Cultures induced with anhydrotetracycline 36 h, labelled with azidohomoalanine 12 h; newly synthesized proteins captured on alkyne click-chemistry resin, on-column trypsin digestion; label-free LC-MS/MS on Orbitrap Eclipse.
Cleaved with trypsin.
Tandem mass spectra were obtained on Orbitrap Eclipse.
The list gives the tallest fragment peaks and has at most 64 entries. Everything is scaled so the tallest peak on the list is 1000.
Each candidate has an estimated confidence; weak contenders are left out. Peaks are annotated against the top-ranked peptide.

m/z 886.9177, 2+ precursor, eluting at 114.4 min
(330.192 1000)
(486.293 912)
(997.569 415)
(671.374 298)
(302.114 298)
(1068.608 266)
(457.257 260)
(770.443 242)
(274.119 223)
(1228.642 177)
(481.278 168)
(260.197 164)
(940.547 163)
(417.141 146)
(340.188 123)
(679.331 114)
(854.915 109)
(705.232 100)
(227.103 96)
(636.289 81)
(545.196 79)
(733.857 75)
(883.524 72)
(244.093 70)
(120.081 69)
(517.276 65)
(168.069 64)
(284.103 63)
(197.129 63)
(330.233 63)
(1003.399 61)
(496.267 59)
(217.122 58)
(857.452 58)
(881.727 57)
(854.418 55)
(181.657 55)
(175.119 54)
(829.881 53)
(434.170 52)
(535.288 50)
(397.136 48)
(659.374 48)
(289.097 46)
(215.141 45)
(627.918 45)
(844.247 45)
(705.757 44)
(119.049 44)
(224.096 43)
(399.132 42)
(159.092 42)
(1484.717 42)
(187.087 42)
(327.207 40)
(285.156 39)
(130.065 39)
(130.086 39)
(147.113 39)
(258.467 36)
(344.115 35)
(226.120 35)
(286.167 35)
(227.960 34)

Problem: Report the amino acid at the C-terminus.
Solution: K (lysine).

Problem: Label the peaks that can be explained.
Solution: 486.293 -> y4, 997.569 -> y10, 671.374 -> y6, 302.114 -> b2, 1068.608 -> y11, 770.443 -> y7, 274.119 -> a2, 1228.642 -> y12, 260.197 -> y2, 940.547 -> y9, 417.141 -> b3, 340.188 -> PEI internal, 705.232 -> b5, 227.103 -> PE internal, 545.196 -> b4, 883.524 -> y8, 244.093 -> DQ internal, 284.103 -> b2-18, 1003.399 -> b9, 289.097 -> QC(cam) internal, 399.132 -> b3-18, 159.092 -> imm(W), 285.156 -> VGQ internal, 130.086 -> y1-17, 147.113 -> y1, 226.120 -> QP internal

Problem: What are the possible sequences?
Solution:
  DWDQC(cam)AGGIVGQPEIK, probability 0.99

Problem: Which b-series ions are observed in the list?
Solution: b2, b3, b4, b5 and b9.

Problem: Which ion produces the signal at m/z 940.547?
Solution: At m/z 940.547 the ion is y9, which denotes the last 9 residues (GIVGQPEIK), charge 1+.

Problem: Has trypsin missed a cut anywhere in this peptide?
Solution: No.

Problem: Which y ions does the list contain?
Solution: y1, y2, y4, y6, y7, y8, y9, y10, y11 and y12.